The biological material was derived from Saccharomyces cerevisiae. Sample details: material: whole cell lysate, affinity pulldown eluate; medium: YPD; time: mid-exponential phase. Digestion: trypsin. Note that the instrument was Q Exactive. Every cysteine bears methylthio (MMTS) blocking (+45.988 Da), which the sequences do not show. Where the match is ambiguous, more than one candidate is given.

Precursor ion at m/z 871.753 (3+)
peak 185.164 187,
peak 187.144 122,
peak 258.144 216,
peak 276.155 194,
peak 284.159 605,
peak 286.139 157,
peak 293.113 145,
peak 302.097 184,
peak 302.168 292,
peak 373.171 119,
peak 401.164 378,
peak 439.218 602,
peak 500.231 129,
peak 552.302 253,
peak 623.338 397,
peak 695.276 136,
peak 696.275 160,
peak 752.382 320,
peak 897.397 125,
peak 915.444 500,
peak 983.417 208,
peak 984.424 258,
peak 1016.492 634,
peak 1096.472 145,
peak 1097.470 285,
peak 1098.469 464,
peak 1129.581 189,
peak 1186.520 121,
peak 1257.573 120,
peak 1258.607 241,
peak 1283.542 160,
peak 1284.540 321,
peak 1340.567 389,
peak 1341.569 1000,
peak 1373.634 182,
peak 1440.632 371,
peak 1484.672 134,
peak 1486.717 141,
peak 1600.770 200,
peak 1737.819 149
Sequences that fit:
1. VADDVQTFHNLDELTYEALYEK | secure
Mods: none
Elemental formula: C117H173N27O41
Calculated mass: 2612.2282 Da
Share of listed intensity explained: 51%
Cleavages seen: 17 of 21
Precursor neutral mass: 2612.237 Da
Identified fragments: a3 at 258.14; y2 at 276.16; b3 at 286.14; int. YE at 293.11; int. ADD at 302.10; a4 at 373.17; b4 at 401.16; y3 at 439.22; b5 at 500.23; y4 at 552.30; y5 at 623.34; y6 at 752.38; y7 at 915.44; y8 at 1016.49; y9 at 1129.58; y21++ at 1257.57; y10 at 1258.61; y11 at 1373.63; b13 at 1484.67; y12 at 1486.72; y13 at 1600.77; y14 at 1737.82